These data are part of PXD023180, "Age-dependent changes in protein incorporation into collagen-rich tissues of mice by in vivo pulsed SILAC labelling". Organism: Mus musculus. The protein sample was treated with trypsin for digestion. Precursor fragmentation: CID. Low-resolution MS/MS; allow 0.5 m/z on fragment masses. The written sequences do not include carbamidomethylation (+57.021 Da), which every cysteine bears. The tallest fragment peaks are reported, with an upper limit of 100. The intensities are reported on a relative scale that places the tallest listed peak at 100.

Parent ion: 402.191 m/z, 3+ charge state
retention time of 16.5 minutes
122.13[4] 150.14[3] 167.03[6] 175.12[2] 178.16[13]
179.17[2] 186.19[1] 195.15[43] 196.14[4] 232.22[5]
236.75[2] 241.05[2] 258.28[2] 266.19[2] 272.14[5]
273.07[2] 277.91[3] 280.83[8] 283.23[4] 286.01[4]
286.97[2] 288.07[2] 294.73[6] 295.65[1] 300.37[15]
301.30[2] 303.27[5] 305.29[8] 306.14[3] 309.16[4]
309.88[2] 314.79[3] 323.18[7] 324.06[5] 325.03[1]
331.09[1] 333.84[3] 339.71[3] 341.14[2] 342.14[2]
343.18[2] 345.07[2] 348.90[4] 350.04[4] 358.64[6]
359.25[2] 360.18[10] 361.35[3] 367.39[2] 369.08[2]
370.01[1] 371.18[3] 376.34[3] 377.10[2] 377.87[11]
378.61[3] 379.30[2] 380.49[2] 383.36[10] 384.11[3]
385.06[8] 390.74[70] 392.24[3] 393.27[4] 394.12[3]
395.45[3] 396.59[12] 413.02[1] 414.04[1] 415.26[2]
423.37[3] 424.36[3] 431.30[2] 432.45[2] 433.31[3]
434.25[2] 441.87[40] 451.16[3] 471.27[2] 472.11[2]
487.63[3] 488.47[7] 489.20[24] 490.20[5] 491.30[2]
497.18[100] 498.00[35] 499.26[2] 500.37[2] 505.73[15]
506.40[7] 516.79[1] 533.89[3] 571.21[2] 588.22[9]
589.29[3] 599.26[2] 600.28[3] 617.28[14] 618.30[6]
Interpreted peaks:
232.22: y2 +GR
360.18: y3 +Q
489.20: y4 +E
617.28: y5 +Q
377.87: y6^2 +H
441.87: y8^2 +GA
505.73: y9^2 +Q
383.36: y10^3 +H
195.15: b2 +GH
323.18: b3 +Q
451.16: b5 +GA
588.22: b6 +H
300.37: y5-H2O^2
167.03: a2
361.35: y3 13C
490.20: y4 13C
589.29: b6 13C
618.30: y5 13C
Rank 1: GHQGAHQEQGR
Certainty: 0.99
Molecular formula: C47H73N21O17 | Monoisotopic mass: 1203.5493 Da | Backbone bonds with an ion: 8 of 10 | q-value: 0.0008 | Measured neutral mass: 1203.551 Da | Order not shown by the fragments: G4-A5, G10-R11